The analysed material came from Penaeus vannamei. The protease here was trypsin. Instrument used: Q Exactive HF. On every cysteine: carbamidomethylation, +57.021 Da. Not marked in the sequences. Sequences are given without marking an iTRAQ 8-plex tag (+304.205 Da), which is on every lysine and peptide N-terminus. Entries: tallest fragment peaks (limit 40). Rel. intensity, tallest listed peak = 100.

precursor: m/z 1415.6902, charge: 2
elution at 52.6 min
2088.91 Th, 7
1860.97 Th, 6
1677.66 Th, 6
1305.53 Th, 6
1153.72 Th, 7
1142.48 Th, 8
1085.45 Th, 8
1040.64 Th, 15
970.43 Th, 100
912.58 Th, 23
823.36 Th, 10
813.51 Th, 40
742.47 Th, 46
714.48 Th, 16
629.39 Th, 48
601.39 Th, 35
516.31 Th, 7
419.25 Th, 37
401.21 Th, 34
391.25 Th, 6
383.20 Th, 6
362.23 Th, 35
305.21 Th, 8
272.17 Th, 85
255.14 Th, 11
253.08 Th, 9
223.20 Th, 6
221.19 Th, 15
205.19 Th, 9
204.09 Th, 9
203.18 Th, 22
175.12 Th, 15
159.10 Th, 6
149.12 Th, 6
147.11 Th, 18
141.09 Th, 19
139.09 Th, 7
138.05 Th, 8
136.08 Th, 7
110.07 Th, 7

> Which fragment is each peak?
136.08 → imm(Y)
175.12 → y1
255.14 → y2-NH3
272.17 → y2
362.23 → b1
383.20 → y3-H2O
391.25 → a2
401.21 → y3
419.25 → b2
516.31 → b3
629.39 → b4
714.48 → a5
742.47 → b5
813.51 → b6
823.36 → y7
912.58 → b7
970.43 → y8
1040.64 → b8
1085.45 → y9
1142.48 → y10
1153.72 → b9
1305.53 → y11
1677.66 → y14
1860.97 → b15
2088.91 → y18

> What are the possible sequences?
#1 GGPIIAVQIENEYGN(deam)FGYSDEPR (0.99)

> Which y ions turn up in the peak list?
y1, y2, y3, y7, y8, y9, y10, y11, y14 and y18.

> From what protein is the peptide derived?
Beta-galactosidase (C7M84_012111, A0A3R7PF85), residues 179 to 201.

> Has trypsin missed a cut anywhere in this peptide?
No.